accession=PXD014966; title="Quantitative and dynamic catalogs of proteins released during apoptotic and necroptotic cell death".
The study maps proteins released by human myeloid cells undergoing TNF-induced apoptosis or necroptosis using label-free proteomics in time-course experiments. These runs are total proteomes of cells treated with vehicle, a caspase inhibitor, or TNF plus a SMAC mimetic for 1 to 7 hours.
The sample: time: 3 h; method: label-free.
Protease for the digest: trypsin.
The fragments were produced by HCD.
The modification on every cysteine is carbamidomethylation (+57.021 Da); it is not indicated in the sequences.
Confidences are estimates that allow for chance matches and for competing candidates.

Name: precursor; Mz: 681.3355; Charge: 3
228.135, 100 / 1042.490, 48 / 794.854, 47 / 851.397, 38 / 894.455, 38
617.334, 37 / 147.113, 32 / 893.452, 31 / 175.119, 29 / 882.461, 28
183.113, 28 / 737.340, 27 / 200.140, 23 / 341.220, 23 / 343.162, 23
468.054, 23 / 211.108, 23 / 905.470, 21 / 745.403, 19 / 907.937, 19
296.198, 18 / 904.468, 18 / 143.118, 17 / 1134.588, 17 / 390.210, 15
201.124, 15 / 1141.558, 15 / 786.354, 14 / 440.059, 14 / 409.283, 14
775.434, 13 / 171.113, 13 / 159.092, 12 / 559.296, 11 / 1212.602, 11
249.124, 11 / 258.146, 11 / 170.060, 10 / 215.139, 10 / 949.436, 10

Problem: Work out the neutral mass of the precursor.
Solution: Computed: 2040.985 Da. Method: (m/z − 1.00728) × 3.

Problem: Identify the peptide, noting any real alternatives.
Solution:
- LNLLDTCAVCHQNIQSR [99%]

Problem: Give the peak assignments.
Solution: 143.118 [internal-AV-CO]; 171.113 [internal-AV]; 175.119 [y1]; 200.140 [a2]; 211.108 [b2-NH3]; 228.135 [b2]; 341.220 [b3]; 390.210 [y3]; 617.334 [y5]; 737.340 [y12^2]; 745.403 [y6]; 794.854 [y13^2]; 851.397 [y14^2]; 882.461 [y7]; 907.937 [y15^2]; 1042.490 [y8]; 1141.558 [y9]; 1212.602 [y10]

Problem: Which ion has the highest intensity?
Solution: The peak at m/z 228.135 is the ion b2, which here means the first 2 residues (LN), charge 1+.